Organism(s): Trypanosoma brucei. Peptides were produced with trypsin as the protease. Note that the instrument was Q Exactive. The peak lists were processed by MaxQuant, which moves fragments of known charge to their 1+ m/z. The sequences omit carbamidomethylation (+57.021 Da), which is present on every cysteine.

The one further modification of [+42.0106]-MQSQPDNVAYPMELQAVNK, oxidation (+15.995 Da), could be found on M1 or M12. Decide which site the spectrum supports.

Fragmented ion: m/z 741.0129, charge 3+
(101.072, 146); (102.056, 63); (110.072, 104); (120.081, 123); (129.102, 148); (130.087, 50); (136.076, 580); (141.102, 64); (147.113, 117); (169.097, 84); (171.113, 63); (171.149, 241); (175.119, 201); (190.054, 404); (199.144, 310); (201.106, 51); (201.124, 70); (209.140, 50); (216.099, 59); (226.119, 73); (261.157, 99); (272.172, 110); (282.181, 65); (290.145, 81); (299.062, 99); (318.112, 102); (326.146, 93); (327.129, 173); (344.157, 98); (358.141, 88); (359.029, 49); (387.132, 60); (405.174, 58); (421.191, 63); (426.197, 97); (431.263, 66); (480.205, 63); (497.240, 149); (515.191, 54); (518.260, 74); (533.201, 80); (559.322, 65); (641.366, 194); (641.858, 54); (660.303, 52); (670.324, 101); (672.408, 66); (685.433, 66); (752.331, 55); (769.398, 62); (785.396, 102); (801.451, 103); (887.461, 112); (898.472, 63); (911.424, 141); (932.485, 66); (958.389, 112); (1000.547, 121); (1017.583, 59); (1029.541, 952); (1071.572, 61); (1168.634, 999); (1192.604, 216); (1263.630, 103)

Agreement with b1 at 190.054, y9 at 1029.541 and y10 at 1192.604 is found for M1 but not for M12. It is on M1, making the peptide [+42.0106]-M[+15.9949]QSQPDNVAYPMELQAVNK.

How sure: secure, 99%
Marked peaks:
147.113,y1
261.157,y2
431.263,y4
559.322,y5
672.408,y6
801.451,y7
932.485,y8
1029.541,y9
1192.604,y10
1263.630,y11
190.054,b1
318.112,b2
533.201,b4
958.389,b8
129.102,y1-H2O
130.087,y1-NH3
387.132,b3-H2O
515.191,b4-H2O
326.146,internal QSQ-H2O
327.129,internal PDN
344.157,internal QSQ
358.141,internal PME
426.197,internal PDNV
660.303,internal PDNVAY
670.324,internal PMELQA
101.072,imm(Q)
102.056,imm(E)
136.076,imm(Y)